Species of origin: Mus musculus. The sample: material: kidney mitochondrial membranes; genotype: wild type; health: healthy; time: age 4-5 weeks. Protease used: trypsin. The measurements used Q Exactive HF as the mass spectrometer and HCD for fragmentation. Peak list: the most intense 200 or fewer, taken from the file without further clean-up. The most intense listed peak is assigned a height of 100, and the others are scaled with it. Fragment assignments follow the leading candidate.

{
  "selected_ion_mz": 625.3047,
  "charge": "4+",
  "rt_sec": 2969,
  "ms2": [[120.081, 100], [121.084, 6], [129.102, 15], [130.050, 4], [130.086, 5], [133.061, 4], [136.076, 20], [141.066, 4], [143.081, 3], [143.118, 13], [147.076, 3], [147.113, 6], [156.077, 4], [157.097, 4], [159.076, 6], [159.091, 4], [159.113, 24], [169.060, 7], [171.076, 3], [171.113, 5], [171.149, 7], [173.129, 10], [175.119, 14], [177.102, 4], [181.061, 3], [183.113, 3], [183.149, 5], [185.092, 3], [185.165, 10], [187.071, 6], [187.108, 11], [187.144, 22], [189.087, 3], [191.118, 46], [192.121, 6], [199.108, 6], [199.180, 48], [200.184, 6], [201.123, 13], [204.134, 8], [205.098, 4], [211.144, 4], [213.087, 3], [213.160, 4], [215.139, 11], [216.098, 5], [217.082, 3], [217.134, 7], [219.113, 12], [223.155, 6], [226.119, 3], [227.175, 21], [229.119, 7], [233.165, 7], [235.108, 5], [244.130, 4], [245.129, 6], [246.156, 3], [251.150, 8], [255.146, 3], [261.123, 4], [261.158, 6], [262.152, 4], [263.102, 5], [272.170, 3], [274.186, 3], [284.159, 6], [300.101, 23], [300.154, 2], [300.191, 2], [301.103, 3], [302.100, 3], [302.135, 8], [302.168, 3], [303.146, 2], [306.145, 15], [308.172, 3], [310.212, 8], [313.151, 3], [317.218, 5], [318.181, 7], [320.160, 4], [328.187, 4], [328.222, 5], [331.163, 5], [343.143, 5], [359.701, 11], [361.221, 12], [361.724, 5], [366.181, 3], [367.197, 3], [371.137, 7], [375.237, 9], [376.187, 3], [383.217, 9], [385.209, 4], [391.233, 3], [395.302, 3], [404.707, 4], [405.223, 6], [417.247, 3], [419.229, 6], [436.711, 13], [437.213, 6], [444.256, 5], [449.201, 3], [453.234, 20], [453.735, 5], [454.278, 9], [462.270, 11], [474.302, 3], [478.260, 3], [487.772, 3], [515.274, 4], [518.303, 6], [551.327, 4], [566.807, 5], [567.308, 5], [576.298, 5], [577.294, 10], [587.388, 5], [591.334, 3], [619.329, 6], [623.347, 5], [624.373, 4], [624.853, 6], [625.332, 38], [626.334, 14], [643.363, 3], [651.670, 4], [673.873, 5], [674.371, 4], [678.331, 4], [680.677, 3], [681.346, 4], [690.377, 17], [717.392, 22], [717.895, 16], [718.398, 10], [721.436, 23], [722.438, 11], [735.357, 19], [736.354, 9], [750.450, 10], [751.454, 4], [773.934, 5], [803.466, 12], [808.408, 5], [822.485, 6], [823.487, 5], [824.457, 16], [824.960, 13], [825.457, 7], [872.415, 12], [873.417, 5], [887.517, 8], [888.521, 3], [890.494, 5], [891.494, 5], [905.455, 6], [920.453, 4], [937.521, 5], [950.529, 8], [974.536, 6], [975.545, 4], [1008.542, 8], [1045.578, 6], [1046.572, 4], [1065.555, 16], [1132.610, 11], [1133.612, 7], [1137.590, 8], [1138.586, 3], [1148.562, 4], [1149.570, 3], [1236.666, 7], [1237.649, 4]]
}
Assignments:
300.10 b3-H2O
136.08 immonium Y
735.36 y6
175.12 y1
436.71 y7^2
872.42 y7
736.35 y6 iso1
169.06 b2-H2O
371.14 b4-H2O
159.08 a2
187.07 b2
437.21 y7^2 iso1
873.42 y7 iso1
515.27 y4
1148.56 y9
678.33 y5
159.09 immonium W
301.10 b3-H2O iso1
255.15 y2-NH3
1149.57 y9 iso1
272.17 y2
Potential peptides:
* EGMAASPEHIDVIYLHGYGWPR (confidence 0.90)
Modified residues: none; Molecular formula: C114H164N30O32S; Calculated monoisotopic mass: 2497.1849 Da; Error: +1.9 ppm; Intensity explained: 12%; Bond coverage: 8 of 21; Source protein: Peroxisomal bifunctional enzyme (Ehhadh, Q9DBM2); Taxon: Mus musculus; Peptide ends: one end was not made by the enzyme